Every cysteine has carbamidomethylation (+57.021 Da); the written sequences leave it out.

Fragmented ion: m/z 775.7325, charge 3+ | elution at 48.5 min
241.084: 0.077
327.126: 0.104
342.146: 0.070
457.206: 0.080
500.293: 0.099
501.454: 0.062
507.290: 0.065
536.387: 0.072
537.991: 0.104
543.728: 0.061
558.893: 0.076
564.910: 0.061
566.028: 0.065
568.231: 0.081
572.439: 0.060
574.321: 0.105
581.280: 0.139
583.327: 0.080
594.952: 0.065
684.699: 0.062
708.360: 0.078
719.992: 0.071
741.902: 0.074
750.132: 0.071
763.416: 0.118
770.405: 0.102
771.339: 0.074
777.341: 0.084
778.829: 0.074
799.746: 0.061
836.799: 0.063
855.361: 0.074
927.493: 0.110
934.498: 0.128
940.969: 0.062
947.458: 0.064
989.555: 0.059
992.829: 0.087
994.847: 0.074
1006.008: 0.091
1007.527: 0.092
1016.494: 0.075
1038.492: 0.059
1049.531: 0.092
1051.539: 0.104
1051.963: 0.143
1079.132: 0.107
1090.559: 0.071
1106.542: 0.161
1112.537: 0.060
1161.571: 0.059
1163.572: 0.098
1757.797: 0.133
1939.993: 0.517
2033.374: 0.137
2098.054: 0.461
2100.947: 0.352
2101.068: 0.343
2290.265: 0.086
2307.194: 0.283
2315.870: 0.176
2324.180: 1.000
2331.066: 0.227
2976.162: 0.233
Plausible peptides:
1. LNSASGAISLHIPWDIPQDYK: strong
Monoisotopic mass: 2324.1801 Da | Precursor error: -1.9 ppm | Explained intensity: 20% | Bonds covered: 6 of 20 | Observed mass: 2324.176 Da | Residues whose order the peaks leave open: S5-H11, P13-K21
What each peak is:
241.084: 0.077 ?
327.126: 0.104 ?
342.146: 0.070 ?
457.206: 0.080 ?
500.293: 0.099 ?
501.454: 0.062 ?
507.290: 0.065 ?
536.387: 0.072 ?
537.991: 0.104 ?
543.728: 0.061 ?
558.893: 0.076 ?
564.910: 0.061 ?
566.028: 0.065 ?
568.231: 0.081 ?
572.439: 0.060 ?
574.321: 0.105 ?
581.280: 0.139 y9²⁺
583.327: 0.080 ?
594.952: 0.065 ?
684.699: 0.062 ?
708.360: 0.078 ?
719.992: 0.071 ?
741.902: 0.074 ?
750.132: 0.071 ?
763.416: 0.118 ?
770.405: 0.102 ?
771.339: 0.074 ?
777.341: 0.084 ?
778.829: 0.074 ?
799.746: 0.061 ?
836.799: 0.063 ?
855.361: 0.074 ?
927.493: 0.110 ?
934.498: 0.128 ?
940.969: 0.062 ?
947.458: 0.064 ?
989.555: 0.059 ?
992.829: 0.087 ?
994.847: 0.074 ?
1006.008: 0.091 y18²⁺
1007.527: 0.092 ?
1016.494: 0.075 ?
1038.492: 0.059 ?
1049.531: 0.092 y19²⁺
1051.539: 0.104 b11
1051.963: 0.143 ?
1079.132: 0.107 ?
1090.559: 0.071 ?
1106.542: 0.161 y20²⁺
1112.537: 0.060 ?
1161.571: 0.059 y9
1163.572: 0.098 ?
1757.797: 0.133 ?
1939.993: 0.517 y17
2033.374: 0.137 ?
2098.054: 0.461 y19
2100.947: 0.352 ?
2101.068: 0.343 ?
2290.265: 0.086 ?
2307.194: 0.283 ?
2315.870: 0.176 ?
2324.180: 1.000 ?
2331.066: 0.227 ?
2976.162: 0.233 ?

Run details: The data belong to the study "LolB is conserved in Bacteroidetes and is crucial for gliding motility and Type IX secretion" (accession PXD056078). The sample material stems from Flavobacterium johnsoniae. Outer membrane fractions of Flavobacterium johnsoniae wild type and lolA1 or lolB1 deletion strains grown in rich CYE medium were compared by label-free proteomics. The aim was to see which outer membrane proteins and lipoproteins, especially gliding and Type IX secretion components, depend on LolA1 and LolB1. Enzyme: trypsin. Acquisition was done on timsTOF Pro.